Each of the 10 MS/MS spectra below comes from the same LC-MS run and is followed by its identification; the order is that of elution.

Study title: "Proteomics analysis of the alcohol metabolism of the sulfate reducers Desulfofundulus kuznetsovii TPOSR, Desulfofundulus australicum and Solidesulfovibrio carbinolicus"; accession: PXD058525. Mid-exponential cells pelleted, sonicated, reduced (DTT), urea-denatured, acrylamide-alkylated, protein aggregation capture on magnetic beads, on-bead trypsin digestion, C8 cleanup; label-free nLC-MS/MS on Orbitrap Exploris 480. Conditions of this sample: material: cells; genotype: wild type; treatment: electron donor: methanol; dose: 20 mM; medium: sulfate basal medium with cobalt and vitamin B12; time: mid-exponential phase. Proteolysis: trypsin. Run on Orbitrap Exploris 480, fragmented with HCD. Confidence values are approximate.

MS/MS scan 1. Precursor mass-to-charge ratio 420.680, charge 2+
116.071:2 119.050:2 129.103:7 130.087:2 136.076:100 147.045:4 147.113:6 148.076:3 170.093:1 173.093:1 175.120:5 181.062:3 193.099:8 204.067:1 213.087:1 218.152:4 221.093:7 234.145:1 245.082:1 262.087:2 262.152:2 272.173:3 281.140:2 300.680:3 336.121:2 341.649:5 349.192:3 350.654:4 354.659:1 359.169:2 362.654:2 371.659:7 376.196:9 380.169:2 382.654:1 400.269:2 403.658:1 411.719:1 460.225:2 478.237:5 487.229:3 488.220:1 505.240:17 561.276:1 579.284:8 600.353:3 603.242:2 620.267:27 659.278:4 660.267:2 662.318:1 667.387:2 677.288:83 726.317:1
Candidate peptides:
#1 YGDENSR, 0.99
Annotation:
immonium Y	136.076
y_1	175.120
a_2	193.099
b_2	221.093
y_2	262.152
b_3	336.121
y_3-NH3	359.169
y_3	376.196
y_4-H2O	487.229
y_4	505.240
y_5-NH3	603.242
y_5	620.267
y_6-H2O	659.278
y_6-NH3	660.267
y_6	677.288

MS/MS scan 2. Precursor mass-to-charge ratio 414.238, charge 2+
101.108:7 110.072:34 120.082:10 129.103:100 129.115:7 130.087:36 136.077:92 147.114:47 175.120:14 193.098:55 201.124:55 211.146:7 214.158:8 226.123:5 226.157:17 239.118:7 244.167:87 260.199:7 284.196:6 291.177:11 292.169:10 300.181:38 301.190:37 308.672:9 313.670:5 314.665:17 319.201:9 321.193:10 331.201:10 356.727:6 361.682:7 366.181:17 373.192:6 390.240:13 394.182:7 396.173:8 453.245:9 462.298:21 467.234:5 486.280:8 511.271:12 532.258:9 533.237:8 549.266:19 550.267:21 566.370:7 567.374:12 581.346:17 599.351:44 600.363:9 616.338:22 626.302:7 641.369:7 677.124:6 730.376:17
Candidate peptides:
#1 DIHTTLK, 0.99
Annotation:
immonium K	101.108
immonium H	110.072
y_1-H2O	129.103
y_1-NH3	130.087
y_1	147.114
a_2	201.124
y_2	260.199
y_5-H2O++	291.177
y_5++	300.181
y_6++	356.727
b_3	366.181
y_4	462.298
b_4	467.234
b_5-H2O	550.267
y_5-H2O	581.346
y_5	599.351
Another precursor seems to contribute: GYYKNPEATAK/3 at m/z 414.55, with y_3 319.201, y_4 390.240, y_6 616.338, b_5 626.302, y_7 730.376

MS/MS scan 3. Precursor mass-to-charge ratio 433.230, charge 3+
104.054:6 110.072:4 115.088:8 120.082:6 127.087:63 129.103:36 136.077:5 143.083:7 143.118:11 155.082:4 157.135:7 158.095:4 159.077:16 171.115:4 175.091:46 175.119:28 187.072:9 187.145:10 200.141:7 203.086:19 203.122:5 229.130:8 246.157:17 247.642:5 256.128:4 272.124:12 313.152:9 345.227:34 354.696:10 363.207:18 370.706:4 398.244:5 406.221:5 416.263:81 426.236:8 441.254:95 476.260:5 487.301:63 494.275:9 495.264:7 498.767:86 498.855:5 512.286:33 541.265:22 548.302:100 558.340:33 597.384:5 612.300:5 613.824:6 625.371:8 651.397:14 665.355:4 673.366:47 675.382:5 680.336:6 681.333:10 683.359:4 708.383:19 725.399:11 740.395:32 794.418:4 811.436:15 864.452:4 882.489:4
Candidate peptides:
#1 AMVDGVPARPER, 0.99
Annotation:
immonium M	104.054
y_1-NH3	158.095
a_2	175.091
y_1	175.119
b_2	203.086
int(VDG)	272.124
y_6-NH3++	354.696
y_6++	363.207
y_8++	441.254
y_9++	498.767
y_10++	548.302
y_11++	613.824
y_6-NH3	708.383
Another precursor seems to contribute: KAPGTGIDAAAVAR/3 at m/z 433.25, with b_2 200.141, y_2 246.157, y_3 345.227, y_4 416.263, y_5 487.301, b_6 512.286, y_6 558.340, b_7 625.371, y_7 673.366, b_8 740.395, b_9 811.436

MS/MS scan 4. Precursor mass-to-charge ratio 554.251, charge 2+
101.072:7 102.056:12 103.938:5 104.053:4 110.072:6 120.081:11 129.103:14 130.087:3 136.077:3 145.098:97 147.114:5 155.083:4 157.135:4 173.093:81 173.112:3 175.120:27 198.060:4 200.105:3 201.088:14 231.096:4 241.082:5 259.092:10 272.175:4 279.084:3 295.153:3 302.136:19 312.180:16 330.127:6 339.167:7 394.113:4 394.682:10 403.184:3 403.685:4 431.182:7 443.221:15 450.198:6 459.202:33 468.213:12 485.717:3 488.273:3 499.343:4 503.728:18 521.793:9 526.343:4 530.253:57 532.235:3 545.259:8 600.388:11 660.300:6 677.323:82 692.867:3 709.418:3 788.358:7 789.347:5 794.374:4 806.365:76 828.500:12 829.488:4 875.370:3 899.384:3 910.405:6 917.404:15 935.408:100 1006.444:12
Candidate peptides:
#1 TAEEFSMHR, 0.99
Annotation:
immonium E	102.056
immonium M	104.053
immonium H	110.072
immonium F	120.081
a_2	145.098
b_2-H2O	155.083
b_2	173.093
y_1	175.120
int(AE)	201.088
int(EE-H2O)	241.082
int(EE)	259.092
y_2-NH3	295.153
b_3	302.136
y_2	312.180
y_5++	339.167
y_6-H2O++	394.682
a_4	403.184
y_6++	403.685
b_4	431.182
y_3	443.221
y_7-H2O++	459.202
y_7++	468.213
y_8++	503.728
y_4	530.253
y_5-NH3	660.300
y_5	677.323
y_6-H2O	788.358
y_6	806.365
y_7-H2O	917.404
y_7	935.408
y_8	1006.444

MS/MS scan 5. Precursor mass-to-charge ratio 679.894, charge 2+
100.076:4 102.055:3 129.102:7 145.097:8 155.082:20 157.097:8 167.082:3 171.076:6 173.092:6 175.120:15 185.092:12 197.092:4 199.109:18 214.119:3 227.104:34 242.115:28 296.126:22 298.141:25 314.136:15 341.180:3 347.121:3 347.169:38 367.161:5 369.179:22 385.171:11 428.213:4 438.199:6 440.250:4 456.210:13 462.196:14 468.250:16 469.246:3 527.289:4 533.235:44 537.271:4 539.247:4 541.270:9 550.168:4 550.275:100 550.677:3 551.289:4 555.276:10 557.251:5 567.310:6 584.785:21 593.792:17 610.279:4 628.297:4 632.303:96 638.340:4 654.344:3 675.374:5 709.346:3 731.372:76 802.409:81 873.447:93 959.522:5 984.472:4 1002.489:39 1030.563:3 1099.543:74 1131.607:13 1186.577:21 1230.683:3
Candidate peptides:
#1 KVTAGNLGTTLAGR, 0.90
Annotation:
y_1	175.120
b_5-NH3	440.250
y_7	675.374
y_10	959.522
y_11	1030.563
y_12	1131.607
y_13	1230.683
Another precursor seems to contribute: ATSPEAAVVADGDR/2 at m/z 679.83, with b_2 173.092, y_3 347.169, y_4 462.196, b_7 628.297, y_6 632.303, y_8 802.409, y_10 1002.489

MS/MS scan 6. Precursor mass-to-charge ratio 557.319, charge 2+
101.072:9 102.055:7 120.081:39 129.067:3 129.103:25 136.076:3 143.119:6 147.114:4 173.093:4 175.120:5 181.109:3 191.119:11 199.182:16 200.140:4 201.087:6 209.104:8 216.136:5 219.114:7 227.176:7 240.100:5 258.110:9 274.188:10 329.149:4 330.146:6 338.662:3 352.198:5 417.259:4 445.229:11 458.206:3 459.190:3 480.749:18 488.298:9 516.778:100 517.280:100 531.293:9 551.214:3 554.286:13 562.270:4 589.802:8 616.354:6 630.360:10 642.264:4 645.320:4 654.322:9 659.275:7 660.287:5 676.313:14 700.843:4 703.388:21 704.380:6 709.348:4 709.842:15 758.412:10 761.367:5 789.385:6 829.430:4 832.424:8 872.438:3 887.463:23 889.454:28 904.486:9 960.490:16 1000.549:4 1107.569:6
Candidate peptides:
#1 IIEQVAADVR, 0.90
Annotation:
immonium Q	101.072
immonium E	102.055
y_1	175.120
a_2	199.182
b_2	227.176
y_2	274.188
y_5	531.293
y_6	630.360
y_7	758.412
y_8	887.463
y_9	1000.549
Another precursor seems to contribute: SKTMNNLQEAFAGESQANRK/4 at m/z 556.78, with y_1 147.114, b_2 216.136, y_3 417.259, y_4 488.298, b_5 562.270, y_5 616.354, b_6 676.313, y_6 703.388, y_8 889.454, y_9 960.490

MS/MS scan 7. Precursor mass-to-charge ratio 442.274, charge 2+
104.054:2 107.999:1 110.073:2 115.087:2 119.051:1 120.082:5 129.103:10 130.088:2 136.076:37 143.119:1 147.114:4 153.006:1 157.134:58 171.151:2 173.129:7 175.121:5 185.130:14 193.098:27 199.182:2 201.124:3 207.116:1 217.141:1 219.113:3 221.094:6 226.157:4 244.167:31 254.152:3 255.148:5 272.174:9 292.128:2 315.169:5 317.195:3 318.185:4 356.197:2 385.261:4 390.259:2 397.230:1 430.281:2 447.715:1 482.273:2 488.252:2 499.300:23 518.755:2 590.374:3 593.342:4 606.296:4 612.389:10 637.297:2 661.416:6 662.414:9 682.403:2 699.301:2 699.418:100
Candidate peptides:
#1 AISLNIPR, 0.99
Annotation:
a_2	157.134
int(IS-CO)	173.129
y_1	175.121
b_2	185.130
int(IS)	201.124
a_3	244.167
b_3-H2O	254.152
y_2-NH3	255.148
y_2	272.174
int(SLN)	315.169
y_3	385.261
y_4-NH3	482.273
y_4	499.300
y_5	612.389
y_6-NH3	682.403
y_6	699.418

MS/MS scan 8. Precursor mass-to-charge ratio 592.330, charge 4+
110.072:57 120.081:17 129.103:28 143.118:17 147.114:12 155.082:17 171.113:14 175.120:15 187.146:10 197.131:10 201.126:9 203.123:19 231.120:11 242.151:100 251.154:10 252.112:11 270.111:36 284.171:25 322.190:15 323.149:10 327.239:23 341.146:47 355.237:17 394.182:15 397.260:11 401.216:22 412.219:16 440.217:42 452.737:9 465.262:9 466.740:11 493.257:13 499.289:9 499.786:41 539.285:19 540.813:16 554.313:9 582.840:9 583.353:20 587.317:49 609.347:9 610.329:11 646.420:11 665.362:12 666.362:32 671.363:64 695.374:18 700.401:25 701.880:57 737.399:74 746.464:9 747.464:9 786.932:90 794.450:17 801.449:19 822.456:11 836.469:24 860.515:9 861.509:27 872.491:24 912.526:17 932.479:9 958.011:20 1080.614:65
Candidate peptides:
#1 AGLLPGDAVVAAGGHPADTLSVLHK, 0.99
Annotation:
immonium H	110.072
y_1-H2O	129.103
int(GL-CO)	143.118
y_1	147.114
int(PG)	155.082
int(GL)	171.113
int(LS)	201.126
b_3	242.151
int(LH)	251.154
int(GGH)	252.112
int(PGD)	270.111
y_2	284.171
int(AGGH)	323.149
a_4	327.239
int(PGDA)	341.146
b_4	355.237
y_3	397.260
int(PGDAV)	440.217
int(PGDAVV)	539.285
y_10++	540.813
y_5	583.353
y_11++	609.347
y_13++	666.362
y_21+++	671.363
b_8	695.374
y_14++	701.880
y_15++	737.399
y_16++	786.932
b_9	794.450
y_17++	836.469
y_8	912.526
y_20++	958.011
y_10	1080.614

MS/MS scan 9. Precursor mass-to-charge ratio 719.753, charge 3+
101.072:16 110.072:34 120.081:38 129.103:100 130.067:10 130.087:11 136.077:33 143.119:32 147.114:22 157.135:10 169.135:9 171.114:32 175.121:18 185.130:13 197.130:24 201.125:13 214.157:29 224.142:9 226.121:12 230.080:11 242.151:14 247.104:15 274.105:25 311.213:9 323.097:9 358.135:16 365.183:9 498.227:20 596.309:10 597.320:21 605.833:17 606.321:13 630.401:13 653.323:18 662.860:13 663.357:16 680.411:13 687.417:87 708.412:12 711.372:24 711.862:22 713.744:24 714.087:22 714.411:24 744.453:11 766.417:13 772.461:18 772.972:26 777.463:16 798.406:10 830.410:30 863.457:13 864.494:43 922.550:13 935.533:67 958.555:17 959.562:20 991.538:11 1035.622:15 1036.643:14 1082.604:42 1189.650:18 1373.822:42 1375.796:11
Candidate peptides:
#1 QLSADVGIPAGLIELGKKYGK, 0.90
Annotation:
a_1	101.072
y_1-H2O	129.103
y_1-NH3	130.087
immonium Y	136.077
y_1	147.114
a_2	214.157
b_2-H2O	224.142
int(PAG)	226.121
b_2	242.151
int(SAD)	274.105
b_5-NH3	498.227
b_6-H2O	596.309
b_7-H2O	653.323
y_6	680.411
y_13++	687.417
precursor-H2O+++	713.744
precursor-NH3+++	714.087
b_8-H2O	766.417
y_15++	772.461
b_9-H2O	863.457
y_8	922.550
y_19++	958.555
b_11-H2O	991.538
y_9	1035.622
y_13	1373.822

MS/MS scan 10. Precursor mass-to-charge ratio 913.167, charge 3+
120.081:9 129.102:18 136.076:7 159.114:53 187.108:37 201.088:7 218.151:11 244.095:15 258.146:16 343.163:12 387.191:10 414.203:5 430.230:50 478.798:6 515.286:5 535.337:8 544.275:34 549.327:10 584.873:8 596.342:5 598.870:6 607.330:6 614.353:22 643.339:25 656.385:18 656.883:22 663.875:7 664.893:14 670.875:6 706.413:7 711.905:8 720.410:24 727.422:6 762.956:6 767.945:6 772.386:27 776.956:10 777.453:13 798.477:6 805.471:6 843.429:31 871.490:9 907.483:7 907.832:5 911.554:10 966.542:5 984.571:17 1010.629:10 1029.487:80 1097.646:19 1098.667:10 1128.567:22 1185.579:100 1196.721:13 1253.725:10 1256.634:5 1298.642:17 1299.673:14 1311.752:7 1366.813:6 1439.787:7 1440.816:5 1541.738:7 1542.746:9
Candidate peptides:
#1 SVAEKVKEIIVDQLGVDAAEVNPDAK, 0.99
Annotation:
y_1-H2O	129.102
a_2	159.114
b_2	187.108
int(AE)	201.088
y_2	218.151
int(DQ)	244.095
b_3	258.146
int(VDQ)	343.163
b_4	387.191
int(DQLG)	414.203
y_4	430.230
b_5	515.286
y_5	544.275
b_10++	549.327
b_6-H2O	596.342
b_11++	598.870
b_6	614.353
y_6	643.339
b_12++	656.385
b_12++ isotope	656.883
b_13-NH3++	711.905
b_13++	720.410
b_14-H2O++	767.945
y_7	772.386
b_14++	776.956
b_14++ isotope	777.453
b_15++	805.471
y_8	843.429
b_8	871.490
precursor-NH3+++	907.483
b_9	984.571
y_10	1029.487
b_10	1097.646
y_11	1128.567
y_12	1185.579
b_11	1196.721
y_13	1298.642
b_12	1311.752
b_13	1439.787
y_15	1541.738
y_15 isotope	1542.746